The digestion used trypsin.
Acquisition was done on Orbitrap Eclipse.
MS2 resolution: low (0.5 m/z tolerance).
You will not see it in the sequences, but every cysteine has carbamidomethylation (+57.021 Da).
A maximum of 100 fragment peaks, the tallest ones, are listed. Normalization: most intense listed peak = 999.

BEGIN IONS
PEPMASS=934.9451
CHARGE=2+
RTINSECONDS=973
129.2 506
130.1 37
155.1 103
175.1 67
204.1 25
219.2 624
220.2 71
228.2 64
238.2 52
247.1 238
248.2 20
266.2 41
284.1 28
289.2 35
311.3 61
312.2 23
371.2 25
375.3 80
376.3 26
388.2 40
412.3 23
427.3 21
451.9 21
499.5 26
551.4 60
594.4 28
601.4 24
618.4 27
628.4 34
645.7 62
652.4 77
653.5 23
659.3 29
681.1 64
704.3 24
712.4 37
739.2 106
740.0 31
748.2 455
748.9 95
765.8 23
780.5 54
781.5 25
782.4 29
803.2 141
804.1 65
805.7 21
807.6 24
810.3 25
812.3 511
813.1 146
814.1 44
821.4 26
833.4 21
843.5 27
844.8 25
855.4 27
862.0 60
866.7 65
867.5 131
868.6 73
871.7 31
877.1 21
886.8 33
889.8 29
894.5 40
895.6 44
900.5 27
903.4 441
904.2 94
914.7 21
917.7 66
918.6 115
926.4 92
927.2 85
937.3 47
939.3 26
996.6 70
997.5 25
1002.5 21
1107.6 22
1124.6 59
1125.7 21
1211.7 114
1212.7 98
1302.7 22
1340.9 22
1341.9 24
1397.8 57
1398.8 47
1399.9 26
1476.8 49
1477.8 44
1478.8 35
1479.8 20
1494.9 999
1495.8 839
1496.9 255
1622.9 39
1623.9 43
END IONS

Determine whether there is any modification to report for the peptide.
Yes; oxidation on M1.

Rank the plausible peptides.
M[+15.9949]VKPGESQESQTYVNR
Certainty: confident
Other possibilities: none

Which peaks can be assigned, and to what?
1494.9 y13, 1495.8 y13 iso1, 219.2 a2, 812.3 y14++, 748.2 y13++, 247.1 b2, 803.2 y14-H2O++, 867.5 y7, 1211.7 y10, 739.2 y13-H2O++, 1212.7 y10 iso1, 375.3 b3, 652.4 y5, 868.6 y7 iso1, 996.6 y8, 175.1 y1, 551.4 y4, 1124.6 y9, 1397.8 y12, 780.5 y6, 1476.8 y13-H2O, 1398.8 y12 iso1, 1623.9 y14 iso1, 388.2 y3, 1622.9 y14, 289.2 y2, 855.4 b8-H2O, 376.3 b3 iso1, 997.5 y8 iso1, 781.5 y6 iso1, 371.2 y3-NH3, 653.5 y5 iso1, 1107.6 y9-NH3, 1125.7 y9 iso1, 1002.5 b9

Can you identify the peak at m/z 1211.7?
The ion observed at m/z 1211.7 is y10. It represents the last 10 residues (SQESQTYVNR), charge 1+.

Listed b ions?
b2, b3 and b9.

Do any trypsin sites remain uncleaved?
No, none.